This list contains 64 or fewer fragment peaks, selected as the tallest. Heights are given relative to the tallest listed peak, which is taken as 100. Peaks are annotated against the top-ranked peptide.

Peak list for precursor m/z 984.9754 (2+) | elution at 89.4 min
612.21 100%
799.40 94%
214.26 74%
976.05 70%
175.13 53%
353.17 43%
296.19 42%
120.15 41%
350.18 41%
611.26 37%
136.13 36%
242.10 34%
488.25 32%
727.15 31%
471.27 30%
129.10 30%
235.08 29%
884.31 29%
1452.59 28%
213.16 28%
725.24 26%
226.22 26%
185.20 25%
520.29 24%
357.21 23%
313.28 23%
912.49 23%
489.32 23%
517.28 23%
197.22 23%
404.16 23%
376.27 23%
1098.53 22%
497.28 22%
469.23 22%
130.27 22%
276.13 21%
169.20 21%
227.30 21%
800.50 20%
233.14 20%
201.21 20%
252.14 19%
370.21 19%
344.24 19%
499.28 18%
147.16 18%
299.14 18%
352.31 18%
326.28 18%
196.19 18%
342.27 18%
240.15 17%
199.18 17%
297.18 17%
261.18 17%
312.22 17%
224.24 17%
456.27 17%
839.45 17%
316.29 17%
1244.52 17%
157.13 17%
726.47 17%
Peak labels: 214.26 (a(2)); 976.05 (parent-H2O 2+); 175.13 (y(1)); 353.17 (b(4)-NH3); 296.19 (b(3)-NH3); 120.15 (imm. F); 611.26 (y(4)); 242.10 (b(2)); 727.15 (y(13) 2+); 884.31 (y(7)); 1452.59 (y(13)); 725.24 (b(8)-NH3); 313.28 (b(3)); 517.28 (b(5)); 1098.53 (y(9)); 370.21 (b(4)); 499.28 (b(5)-H2O); 342.27 (a(4)); 224.24 (b(2)-H2O); 157.13 (y(1)-H2O)
Candidates:
1. QIAGFPGAETIASDAFW(diox)R, high
PTMs: dioxidation on W17
Chemical formula: C89H129N23O28
Calculated mass: 1967.9377 Da
Precursor error: -0.8 ppm
Share of listed intensity explained: 37%
Bond coverage: 8 of 17
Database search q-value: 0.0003
Stretches of unproven order: Q1-I2, P6-E9, T10-I11, A12-D14, A15-W17

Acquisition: Recorded for this sample: organism: Salmonella enterica serovar Typhimurium; material: cells; medium: M9CA medium with glucose. Proteins were cut into peptides with trypsin. The spectra were recorded on Orbitrap Fusion Lumos. Fragment tolerance: 0.5 m/z.